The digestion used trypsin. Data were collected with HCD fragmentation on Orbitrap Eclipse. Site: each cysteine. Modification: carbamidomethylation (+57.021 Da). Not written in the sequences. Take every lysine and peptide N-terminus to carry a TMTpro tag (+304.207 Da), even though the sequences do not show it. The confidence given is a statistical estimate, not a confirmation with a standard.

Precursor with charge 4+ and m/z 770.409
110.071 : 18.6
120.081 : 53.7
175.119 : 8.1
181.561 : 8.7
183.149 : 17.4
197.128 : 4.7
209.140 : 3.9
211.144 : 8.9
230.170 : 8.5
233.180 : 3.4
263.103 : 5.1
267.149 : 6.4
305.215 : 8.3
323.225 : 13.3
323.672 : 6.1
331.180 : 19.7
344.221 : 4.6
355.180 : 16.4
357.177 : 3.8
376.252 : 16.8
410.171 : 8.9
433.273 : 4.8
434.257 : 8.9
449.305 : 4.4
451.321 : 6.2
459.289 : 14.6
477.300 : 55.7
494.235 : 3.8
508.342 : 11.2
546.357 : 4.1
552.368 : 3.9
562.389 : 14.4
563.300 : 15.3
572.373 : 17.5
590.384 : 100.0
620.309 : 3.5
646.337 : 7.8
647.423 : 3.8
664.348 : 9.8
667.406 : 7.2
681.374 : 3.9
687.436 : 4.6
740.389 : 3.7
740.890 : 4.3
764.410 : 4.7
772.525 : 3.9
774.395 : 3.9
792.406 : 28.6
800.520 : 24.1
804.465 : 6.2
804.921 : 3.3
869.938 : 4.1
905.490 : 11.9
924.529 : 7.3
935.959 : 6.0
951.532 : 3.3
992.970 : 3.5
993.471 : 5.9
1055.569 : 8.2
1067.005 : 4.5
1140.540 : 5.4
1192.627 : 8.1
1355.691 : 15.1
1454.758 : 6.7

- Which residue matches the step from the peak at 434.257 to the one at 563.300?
  Gap of 129.043 observed, consistent with residue mass 129.043 for glutamate (E).

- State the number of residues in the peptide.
  Number of residues: 22.

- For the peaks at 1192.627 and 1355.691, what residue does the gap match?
  The gap is 163.064, which matches tyrosine (Y), residue mass 163.063.

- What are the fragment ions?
  y1 +R at 175.119; y5 at 647.423; y7 +NY at 924.529; y8 +M at 1055.569; y9 +H at 1192.627; y10 +Y at 1355.691; y11 +V at 1454.758; b1 +E at 434.257; b2 +E at 563.300; b3 +T at 664.348; b4 +Q at 792.406; b5 +L at 905.490; b3-H2O at 646.337; b4-H2O at 774.395; a4 at 764.410; int(LEN) at 357.177; int(ENLH) at 494.235; imm(H) at 110.071; imm(F) at 120.081; whole tag at 305.215

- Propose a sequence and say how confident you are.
  EETQLLLENLHVYHMNYFLVLR
Match confidence: 90%

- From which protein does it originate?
  Origin recognition complex subunit 3 (ORC3, Q9UBD5), residues 396 to 417.

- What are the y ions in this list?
  y1, y5, y7, y8, y9, y10 and y11.

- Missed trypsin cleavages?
  Missed cleavages: none.